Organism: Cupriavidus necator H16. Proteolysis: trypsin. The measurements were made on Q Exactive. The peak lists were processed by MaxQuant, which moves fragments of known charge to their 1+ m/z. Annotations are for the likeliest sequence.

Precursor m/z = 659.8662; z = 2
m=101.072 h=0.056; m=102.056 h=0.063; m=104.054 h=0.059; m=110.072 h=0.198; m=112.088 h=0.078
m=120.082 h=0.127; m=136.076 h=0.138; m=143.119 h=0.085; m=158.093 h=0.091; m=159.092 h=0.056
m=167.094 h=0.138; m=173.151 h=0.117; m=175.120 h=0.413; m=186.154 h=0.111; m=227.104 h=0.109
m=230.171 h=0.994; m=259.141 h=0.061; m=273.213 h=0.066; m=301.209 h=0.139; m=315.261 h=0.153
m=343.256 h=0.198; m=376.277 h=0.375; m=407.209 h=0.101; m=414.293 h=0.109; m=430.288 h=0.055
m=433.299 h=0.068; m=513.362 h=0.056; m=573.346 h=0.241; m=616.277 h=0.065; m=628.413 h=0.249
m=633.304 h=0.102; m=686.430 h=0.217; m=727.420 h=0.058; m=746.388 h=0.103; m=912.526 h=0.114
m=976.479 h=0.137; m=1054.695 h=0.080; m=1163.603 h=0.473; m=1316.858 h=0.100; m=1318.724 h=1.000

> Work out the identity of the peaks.
175.120 (y1), 407.209 (y3), 633.304 (y5), 746.388 (y6), 976.479 (y8), 343.256 (b1), 573.346 (b3), 686.430 (b4), 912.526 (b6), 158.093 (y1-NH3), 259.141 (y2-NH3), 616.277 (y5-NH3), 315.261 (a1), 1318.724 (precursor), 102.056 (imm(E)), 104.054 (imm(M)), 112.088 (imm(R-NH3)), 230.171 (cleaved tag)

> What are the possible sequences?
{"[TMT6plex]-LTEIPEMTR": "secure"}

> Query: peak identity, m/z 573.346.
m/z 573.346 represents b3, namely the first 3 residues (LTE), charge 1+.

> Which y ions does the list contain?
y1, y3, y5, y6 and y8.